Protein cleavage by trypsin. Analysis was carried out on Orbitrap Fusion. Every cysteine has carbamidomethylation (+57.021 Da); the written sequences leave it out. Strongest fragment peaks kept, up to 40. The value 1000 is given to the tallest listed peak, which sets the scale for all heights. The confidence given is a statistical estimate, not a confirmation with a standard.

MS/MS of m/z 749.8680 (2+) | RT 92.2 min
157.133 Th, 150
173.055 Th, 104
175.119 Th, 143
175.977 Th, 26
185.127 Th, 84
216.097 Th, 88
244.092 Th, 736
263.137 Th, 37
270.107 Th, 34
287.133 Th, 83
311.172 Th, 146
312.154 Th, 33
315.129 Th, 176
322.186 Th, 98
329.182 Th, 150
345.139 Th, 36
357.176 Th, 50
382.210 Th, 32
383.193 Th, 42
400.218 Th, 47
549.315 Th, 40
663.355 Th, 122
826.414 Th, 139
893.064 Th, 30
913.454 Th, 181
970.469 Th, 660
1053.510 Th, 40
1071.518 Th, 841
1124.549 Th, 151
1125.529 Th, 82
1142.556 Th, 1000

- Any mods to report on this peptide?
  No modifications to list.

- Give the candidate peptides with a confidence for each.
  GDAIATGSYNNLFR
ID confidence: 99%
Other candidates: none in contention

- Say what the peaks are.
  - 157.133: AI-28 internal
- 173.055: b2
- 175.119: y1
- 185.127: AI internal
- 216.097: a3
- 244.092: b3
- 322.186: y2
- 329.182: a4
- 357.176: b4
- 549.315: y4
- 663.355: y5
- 826.414: y6
- 913.454: y7
- 970.469: y8
- 1053.510: y9-18
- 1071.518: y9
- 1124.549: y10-18
- 1125.529: y10-17
- 1142.556: y10

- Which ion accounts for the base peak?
  For m/z 1142.556, the assignment is y10: the last 10 residues (ATGSYNNLFR), charge 1+.

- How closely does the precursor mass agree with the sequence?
  The deviation from the calculated m/z of 749.8679 is +0.2 ppm.

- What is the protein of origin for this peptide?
  Serine/threonine-protein phosphatase 2A 55 kDa regulatory subunit B (CHLRE_01g055420v5, A8JCR1), residues 380 to 393.

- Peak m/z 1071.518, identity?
  The peak at m/z 1071.518 is y9: the last 9 residues (TGSYNNLFR), charge 1+.